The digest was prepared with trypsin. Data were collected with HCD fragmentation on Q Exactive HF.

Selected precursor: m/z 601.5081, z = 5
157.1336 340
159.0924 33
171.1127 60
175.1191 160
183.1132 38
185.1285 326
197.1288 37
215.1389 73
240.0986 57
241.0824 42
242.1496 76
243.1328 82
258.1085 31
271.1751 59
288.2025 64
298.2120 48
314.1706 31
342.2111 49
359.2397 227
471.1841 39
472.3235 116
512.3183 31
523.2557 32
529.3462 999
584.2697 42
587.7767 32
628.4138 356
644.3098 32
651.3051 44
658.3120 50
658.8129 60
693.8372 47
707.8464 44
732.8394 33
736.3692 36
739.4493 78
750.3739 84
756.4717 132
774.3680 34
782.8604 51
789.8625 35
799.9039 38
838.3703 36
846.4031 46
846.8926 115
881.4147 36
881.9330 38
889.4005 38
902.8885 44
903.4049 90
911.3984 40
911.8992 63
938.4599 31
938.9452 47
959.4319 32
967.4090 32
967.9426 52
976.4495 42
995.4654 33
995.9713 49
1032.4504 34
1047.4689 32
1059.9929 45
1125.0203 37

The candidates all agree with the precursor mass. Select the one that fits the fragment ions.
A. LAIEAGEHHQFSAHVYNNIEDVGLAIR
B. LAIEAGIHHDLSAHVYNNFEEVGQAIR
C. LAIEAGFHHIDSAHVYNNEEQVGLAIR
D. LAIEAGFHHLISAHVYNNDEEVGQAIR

The answer is C. The b and y ions that match come to 8 for A, 5 for B, 13 for C and 5 for D.

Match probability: 99%
Marked peaks: 175.1191 (y1); 288.2025 (y2); 359.2397 (y3); 472.3235 (y4); 529.3462 (y5); 628.4138 (y6); 756.4717 (y7); 185.1285 (b2); 298.2120 (b3); 750.3739 (b14²⁺); 799.9039 (b15²⁺); 938.4599 (b17²⁺); 1059.9929 (b19²⁺); 271.1751 (y2-NH3); 342.2111 (y3-NH3); 512.3183 (y5-NH3); 739.4493 (y7-NH3); 157.1336 (a2); 171.1127 (GL internal); 215.1389 (IE-CO internal); 240.0986 (EQ-H2O internal); 242.1496 (GLA internal); 243.1328 (IE internal); 258.1085 (EQ internal); 314.1706 (AIE internal)